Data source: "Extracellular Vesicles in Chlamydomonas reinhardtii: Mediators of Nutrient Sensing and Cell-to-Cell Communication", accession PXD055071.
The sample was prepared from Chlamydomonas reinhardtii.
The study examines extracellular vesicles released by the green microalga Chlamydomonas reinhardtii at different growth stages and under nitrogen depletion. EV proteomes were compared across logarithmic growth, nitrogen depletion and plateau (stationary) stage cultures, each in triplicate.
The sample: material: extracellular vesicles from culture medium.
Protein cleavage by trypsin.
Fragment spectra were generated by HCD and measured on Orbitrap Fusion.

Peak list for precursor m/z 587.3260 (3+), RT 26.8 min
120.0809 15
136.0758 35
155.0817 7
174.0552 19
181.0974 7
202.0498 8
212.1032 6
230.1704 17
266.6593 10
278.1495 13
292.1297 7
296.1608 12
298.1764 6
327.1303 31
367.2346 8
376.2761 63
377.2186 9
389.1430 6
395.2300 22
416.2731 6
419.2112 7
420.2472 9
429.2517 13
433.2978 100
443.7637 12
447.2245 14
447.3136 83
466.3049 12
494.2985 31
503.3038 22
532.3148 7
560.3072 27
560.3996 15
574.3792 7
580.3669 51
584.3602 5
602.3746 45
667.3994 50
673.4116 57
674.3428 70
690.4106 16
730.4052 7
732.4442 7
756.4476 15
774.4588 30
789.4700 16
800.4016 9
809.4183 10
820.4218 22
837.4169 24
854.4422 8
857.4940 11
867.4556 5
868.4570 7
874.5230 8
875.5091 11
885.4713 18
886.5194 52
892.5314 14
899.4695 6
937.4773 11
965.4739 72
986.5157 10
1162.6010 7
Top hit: [TMT6plex]-SVSVATTW[Dioxidation]SFGK[TMT6plex]
Assignment confidence: 90%
Other possibilities: none
PTMs: a TMT 6/10/11-plex tag on the N-terminus, dioxidation on W8 and a TMT 6/10/11-plex tag on K12
Chemical formula: C74[13C]8H128N16[15N]2O24
Calculated monoisotopic mass: 1758.9558 Da
Error: +0.2 ppm
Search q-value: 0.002
Measured neutral mass: 1758.956 Da
Stretches of unproven order: S1-V2
Peaks accounted for:
* 120.0809 = F immonium
* 230.1704 = tag ion
* 292.1297 = internal SFG
* 376.2761 = y1
* 416.2731 = b2
* 433.2978 = y2
* 503.3038 = b3
* 574.3792 = a4
* 580.3669 = y3
* 584.3602 = b4-H2O
* 602.3746 = b4
* 667.3994 = y4
* 673.4116 = b5
* 756.4476 = b6-H2O
* 774.4588 = b6
* 857.4940 = b7-H2O
* 867.4556 = y5-H2O
* 875.5091 = b7
* 885.4713 = y5
* 986.5157 = y6
* 1162.6010 = b9-H2O